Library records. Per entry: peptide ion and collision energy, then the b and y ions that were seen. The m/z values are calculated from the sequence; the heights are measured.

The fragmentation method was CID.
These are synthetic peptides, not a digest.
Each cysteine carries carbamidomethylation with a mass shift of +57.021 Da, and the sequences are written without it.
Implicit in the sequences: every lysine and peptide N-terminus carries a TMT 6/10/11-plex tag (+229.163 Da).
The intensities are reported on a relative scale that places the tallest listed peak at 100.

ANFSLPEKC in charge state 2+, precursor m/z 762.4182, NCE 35
301.207 18 b1
415.250 26 b2
536.306 75 y2
562.319 31 b3
612.318 3 y8++
649.351 100 b4
665.349 13 y3
673.398 89 b8++
859.488 2 b6
875.486 27 y5
962.518 39 y6
988.530 33 b7
1109.586 15 y7
1223.629 23 y8

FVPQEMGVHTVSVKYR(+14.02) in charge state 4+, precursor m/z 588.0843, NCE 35
189.135 5 y1
237.157 2 y3+++
299.190 1 y5+++
332.213 1 y6+++
352.198 2 y2
355.232 23 y3++
377.239 17 b1
404.766 1 y4++
411.582 63 y8+++
444.605 6 y9+++
448.282 22 y5++
463.612 29 y10+++
476.307 96 b2
497.816 51 y6++
548.340 4 y7++
550.306 4 y12+++
573.360 19 b3
592.992 3 y13+++
616.869 100 y8++
625.343 12 y14+++
627.829 16 b9++
658.366 5 y15+++
666.404 36 y9++
678.353 12 b10++
694.914 88 y10++
701.418 34 b4
709.456 8 y3
721.068 15 b15+++
727.887 9 b11++
760.434 41 y11++
771.403 3 b12++
808.524 3 y4
820.937 2 b13++
824.956 57 y12++
830.461 68 b5
888.985 3 y13++
895.556 8 y5
937.511 7 y14++
961.501 8 b6
987.046 3 y15++
994.625 3 y6
1018.523 22 b7
1095.672 2 y7
1117.591 16 b8
1232.731 1 y8

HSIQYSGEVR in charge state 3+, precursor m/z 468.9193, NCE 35
175.119 20 y1
227.634 4 b2++
230.629 12 y4++
274.187 25 y2
284.176 11 b3++
348.206 92 b4++
355.677 10 y6++
367.229 8 b1
403.230 8 y3
419.706 29 y7++
429.737 30 b5++
454.261 100 b2
460.251 66 y4
473.253 1 b6++
476.248 4 y8++
501.764 2 b7++
519.764 2 y9++
547.283 41 y5
566.285 44 b8++
567.345 61 b3
615.819 36 b9++
695.404 14 b4
710.347 45 y6
838.405 18 y7
858.467 1 b5